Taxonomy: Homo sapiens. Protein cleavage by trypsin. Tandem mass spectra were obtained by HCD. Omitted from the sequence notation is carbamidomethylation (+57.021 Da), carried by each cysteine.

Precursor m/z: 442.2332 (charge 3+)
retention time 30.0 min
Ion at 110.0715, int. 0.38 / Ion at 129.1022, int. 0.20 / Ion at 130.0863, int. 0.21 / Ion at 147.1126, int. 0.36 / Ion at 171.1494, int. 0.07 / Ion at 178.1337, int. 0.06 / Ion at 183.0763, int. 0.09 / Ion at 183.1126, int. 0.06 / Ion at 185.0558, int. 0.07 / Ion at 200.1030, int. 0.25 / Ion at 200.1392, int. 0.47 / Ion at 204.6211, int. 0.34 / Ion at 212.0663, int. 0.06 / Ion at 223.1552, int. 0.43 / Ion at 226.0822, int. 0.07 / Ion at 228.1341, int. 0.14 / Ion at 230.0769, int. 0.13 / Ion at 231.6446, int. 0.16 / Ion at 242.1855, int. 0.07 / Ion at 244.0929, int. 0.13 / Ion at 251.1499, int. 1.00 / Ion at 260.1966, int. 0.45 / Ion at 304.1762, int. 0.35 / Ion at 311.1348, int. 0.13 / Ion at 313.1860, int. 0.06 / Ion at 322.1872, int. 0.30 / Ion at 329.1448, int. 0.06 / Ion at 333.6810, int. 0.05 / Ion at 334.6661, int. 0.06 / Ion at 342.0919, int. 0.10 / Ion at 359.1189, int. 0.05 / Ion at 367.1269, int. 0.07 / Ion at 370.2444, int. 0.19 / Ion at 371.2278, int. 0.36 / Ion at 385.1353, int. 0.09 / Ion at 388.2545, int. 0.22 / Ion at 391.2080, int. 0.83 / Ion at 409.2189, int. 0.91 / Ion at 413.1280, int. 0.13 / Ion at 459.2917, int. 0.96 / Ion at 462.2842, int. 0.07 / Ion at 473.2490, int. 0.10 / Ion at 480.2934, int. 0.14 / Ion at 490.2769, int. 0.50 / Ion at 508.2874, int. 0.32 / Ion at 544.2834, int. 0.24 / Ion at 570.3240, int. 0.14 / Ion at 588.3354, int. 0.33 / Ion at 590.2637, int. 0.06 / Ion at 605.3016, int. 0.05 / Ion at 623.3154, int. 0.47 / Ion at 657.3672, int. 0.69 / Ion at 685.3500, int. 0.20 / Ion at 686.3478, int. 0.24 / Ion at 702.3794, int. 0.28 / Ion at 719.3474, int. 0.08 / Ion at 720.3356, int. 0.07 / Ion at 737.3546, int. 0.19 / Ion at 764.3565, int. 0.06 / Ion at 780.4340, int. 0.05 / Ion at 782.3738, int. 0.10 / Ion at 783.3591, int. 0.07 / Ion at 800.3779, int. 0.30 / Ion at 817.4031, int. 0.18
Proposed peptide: HLASVDNEAQLK 99%
Monoisotopic mass: 1323.6783 Da
Precursor error: -0.4 ppm
Protein match: Zinc finger protein 556 (ZNF556, Q9HAH1)
Location: 39-50
Species: Homo sapiens
Order taken from the database: H1-L2
Labelled peaks: {"b2": 251.1499, "y4": 459.2917, "b4": 409.2189, "b4-H2O": 391.2080, "b5-H2O": 490.2769, "b6": 623.3154, "y2": 260.1966, "a2": 223.1552, "H immonium": 110.0715, "y3-NH3": 371.2278, "y1": 147.1126, "b3-H2O": 304.1762, "y5": 588.3354, "b5": 508.2874, "y7-NH3": 800.3779, "b3": 322.1872, "y6": 702.3794, "int(AQ)": 200.1030, "y3": 388.2545, "y1-NH3": 130.0863, "y1-H2O": 129.1022, "y6-NH3": 685.3500, "b7": 737.3546, "y3-H2O": 370.2444, "y7": 817.4031, "y5-H2O": 570.3240, "a5": 480.2934, "int(DN)": 230.0769, "int(NE)": 244.0929, "b7-H2O": 719.3474, "int(NE-H2O)": 226.0822, "b7-NH3": 720.3356, "y2-H2O": 242.1855, "int(VDN)": 329.1448, "int(AQL)": 313.1860, "int(DNE)": 359.1189, "b6-H2O": 605.3016}